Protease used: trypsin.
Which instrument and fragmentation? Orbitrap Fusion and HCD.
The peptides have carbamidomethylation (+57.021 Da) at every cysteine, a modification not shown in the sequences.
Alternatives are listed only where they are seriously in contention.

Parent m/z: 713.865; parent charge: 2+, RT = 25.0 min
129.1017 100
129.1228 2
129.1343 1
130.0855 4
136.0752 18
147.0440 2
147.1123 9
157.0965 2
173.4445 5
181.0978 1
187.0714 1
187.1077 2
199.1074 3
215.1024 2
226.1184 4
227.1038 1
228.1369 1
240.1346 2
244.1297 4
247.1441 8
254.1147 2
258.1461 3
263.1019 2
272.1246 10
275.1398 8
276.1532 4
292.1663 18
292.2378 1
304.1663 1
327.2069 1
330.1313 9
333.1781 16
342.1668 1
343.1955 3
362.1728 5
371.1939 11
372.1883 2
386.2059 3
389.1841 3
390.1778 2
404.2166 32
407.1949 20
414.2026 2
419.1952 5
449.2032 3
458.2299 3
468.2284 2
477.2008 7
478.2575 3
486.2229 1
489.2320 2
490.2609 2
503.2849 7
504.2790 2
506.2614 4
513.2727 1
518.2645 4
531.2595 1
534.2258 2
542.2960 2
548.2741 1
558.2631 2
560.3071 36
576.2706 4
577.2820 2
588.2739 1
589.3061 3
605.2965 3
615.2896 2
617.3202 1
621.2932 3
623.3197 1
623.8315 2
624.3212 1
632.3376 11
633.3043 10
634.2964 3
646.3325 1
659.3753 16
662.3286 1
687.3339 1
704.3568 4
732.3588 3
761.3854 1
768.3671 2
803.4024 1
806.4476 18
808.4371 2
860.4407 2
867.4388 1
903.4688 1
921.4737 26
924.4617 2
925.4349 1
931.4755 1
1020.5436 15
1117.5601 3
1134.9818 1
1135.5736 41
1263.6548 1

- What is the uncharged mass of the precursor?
  The m/z less the proton mass (1.00728), all multiplied by 2, is 1425.715 Da.

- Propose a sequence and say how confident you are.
  #1 YKDVDFVGVAGEK: 99%

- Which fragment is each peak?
  147.1123 (y1+ +K) | 276.1532 (y2+ +E) | 333.1781 (y3+ +G) | 404.2166 (y4+ +A) | 503.2849 (y5+ +V) | 560.3071 (y6+ +G) | 659.3753 (y7+ +V) | 806.4476 (y8+ +F) | 921.4737 (y9+ +D) | 1020.5436 (y10+ +V) | 1135.5736 (y11+ +D) | 1263.6548 (y12+ +K) | 632.3376 (y12++) | 292.1663 (b2+ +YK) | 407.1949 (b3+ +D) | 506.2614 (b4+ +V) | 621.2932 (b5+ +D) | 768.3671 (b6+ +F) | 867.4388 (b7+ +V) | 924.4617 (b8+ +G) | 129.1017 (y1-H2O+) | 130.0855 (y1-NH3+) | 258.1461 (y2-H2O+) | 386.2059 (y4-H2O+) | 542.2960 (y6-H2O+) | 903.4688 (y9-H2O+) | 1117.5601 (y11-H2O+) | 623.8315 (y12-NH3++) | 275.1398 (b2-NH3+) | 389.1841 (b3-H2O+) | 489.2320 (b4-NH3+) | 157.0965 (internal-VG) | 187.0714 (internal-GE) | 187.1077 (internal-DV-CO) | 215.1024 (internal-DV) | 228.1369 (internal-GVA) | 244.1297 (internal-KD) | 247.1441 (internal-FV) | 263.1019 (internal-DF) | 304.1663 (internal-FVG) | 327.2069 (internal-VGVA) | 330.1313 (internal-DVD) | 362.1728 (internal-VDF) | 419.1952 (internal-DFVG) | 458.2299 (internal-KDVD) | 477.2008 (internal-DVDF) | 136.0752 (immonium Y)